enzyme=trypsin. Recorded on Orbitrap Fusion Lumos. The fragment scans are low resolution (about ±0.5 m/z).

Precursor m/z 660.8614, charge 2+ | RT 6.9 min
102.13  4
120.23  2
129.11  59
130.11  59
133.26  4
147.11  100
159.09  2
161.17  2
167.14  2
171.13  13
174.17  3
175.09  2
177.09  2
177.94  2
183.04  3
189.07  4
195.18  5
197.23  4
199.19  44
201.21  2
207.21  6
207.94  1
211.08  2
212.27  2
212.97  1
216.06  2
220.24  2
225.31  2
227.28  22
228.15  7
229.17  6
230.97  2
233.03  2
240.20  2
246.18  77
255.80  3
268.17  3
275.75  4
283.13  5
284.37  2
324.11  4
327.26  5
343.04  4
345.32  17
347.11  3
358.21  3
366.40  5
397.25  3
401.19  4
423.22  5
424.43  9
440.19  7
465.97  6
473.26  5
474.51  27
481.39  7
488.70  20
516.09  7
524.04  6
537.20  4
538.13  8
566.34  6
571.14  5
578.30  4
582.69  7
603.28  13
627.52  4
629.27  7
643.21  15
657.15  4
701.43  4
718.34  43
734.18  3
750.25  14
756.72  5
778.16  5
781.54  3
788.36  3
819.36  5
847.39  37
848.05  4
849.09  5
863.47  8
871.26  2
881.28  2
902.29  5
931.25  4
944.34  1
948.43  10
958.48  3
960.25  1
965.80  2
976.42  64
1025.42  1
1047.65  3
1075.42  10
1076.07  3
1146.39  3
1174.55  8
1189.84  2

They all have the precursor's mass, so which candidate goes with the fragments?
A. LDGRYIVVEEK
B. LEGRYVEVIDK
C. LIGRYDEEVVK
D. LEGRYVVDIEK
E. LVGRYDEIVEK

Option C. Count the b and y ions that match: 7 for A, 8 for B, 17 for C, 5 for D and 7 for E.

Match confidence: firm
Peak assignments: y1 = 147.11; y2 = 246.18; y3 = 345.32; y6 = 718.34; b2 = 227.28; b4 = 440.19; b7 = 847.39; b7 2+ = 424.43; b8 = 976.42; b8 2+ = 488.70; b9 = 1075.42; b10 = 1174.55; y1-H2O = 129.11; y3-H2O = 327.26; y7-H2O = 863.47; b4-NH3 = 423.22; b8-H2O = 958.48; a2 = 199.19; a7 = 819.36; a8 = 948.43; y5 or b5 = 603.28